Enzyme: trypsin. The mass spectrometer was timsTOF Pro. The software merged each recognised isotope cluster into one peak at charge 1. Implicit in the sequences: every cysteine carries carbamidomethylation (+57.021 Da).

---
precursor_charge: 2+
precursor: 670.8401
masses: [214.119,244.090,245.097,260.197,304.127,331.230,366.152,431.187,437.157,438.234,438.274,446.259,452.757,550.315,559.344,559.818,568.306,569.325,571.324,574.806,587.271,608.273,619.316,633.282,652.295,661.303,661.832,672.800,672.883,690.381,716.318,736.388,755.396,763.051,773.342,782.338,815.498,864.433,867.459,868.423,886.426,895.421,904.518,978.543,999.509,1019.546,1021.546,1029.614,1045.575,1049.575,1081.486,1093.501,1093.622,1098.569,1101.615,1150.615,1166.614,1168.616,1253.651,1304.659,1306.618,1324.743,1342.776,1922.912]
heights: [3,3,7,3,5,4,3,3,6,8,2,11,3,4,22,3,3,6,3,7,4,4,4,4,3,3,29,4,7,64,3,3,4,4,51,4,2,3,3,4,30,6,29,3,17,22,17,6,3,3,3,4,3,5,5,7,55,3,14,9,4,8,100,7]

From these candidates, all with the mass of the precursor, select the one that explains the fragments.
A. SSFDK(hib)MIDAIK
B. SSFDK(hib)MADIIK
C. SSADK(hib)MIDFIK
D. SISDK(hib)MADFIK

SSFDK(hib)MIDAIK (A).

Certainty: strong
Peak assignments: 690.381 = y6 | 1166.614 = y9 | 661.832 = precursor-H2O^2+ | 904.518 = y7 | 559.344 = y5 | 1019.546 = y8 | 1253.651 = y10 | 446.259 = y4 | 574.806 = y9-H2O^2+ | 895.421 = b7 | 304.127 = b3-H2O | 782.338 = b6 | 331.230 = y3 | 633.282 = b5-H2O | 608.273 = int. FDK(hib)M | 452.757 = y7^2+ | 260.197 = y2 | 1081.486 = b9